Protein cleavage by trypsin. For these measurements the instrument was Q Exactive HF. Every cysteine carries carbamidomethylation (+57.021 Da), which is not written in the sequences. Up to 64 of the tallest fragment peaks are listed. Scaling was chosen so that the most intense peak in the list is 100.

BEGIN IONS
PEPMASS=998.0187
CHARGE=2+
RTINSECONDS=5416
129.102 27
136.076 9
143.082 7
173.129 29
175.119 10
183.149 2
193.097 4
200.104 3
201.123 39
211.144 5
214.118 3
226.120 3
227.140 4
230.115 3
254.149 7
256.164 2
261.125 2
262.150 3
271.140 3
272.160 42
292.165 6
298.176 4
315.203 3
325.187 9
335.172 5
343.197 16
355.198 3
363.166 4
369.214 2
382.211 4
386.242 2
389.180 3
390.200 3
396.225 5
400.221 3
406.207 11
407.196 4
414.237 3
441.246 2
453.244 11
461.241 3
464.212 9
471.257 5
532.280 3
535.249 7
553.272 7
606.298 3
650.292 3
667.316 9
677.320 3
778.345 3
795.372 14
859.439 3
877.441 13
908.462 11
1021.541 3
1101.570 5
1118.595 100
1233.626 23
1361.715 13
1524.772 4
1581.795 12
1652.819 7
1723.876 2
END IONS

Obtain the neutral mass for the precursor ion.
The neutral mass is 1994.023 Da, from (m/z − 1.00728) × 2.

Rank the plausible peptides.
SLAAAGYKDPLLQNFGSSR
Confidence in the match: 0.99

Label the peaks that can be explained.
136.076 is Y immonium, 143.082 is internal-AA, 173.129 is a2, 175.119 is y1, 183.149 is internal-PL-28, 200.104 is internal-AAG, 201.123 is b2, 211.144 is internal-PL, 214.118 is internal-AAA, 254.149 is b3-18, 256.164 is internal-LAA, 262.150 is y2, 271.140 is internal-AAAG, 272.160 is b3, 292.165 is internal-YK, 315.203 is a4, 325.187 is b4-18, 343.197 is b4, 363.166 is internal-AAGY, 386.242 is a5, 389.180 is y4-17, 396.225 is b5-18, 406.207 is y4, 414.237 is b5, 453.244 is b6-18, 464.212 is internal-GYKD, 471.257 is b6, 553.272 is y5, 650.292 is y6-17, 667.316 is y6, 778.345 is y7-17, 795.372 is y7, 859.439 is b9-18, 877.441 is b9, 908.462 is y8, 1021.541 is y9, 1101.570 is y10-17, 1118.595 is y10, 1233.626 is y11, 1361.715 is y12, 1524.772 is y13, 1581.795 is y14, 1723.876 is y16

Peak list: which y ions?
y1, y2, y4, y5, y6, y7, y8, y9, y10, y11, y12, y13, y14 and y16.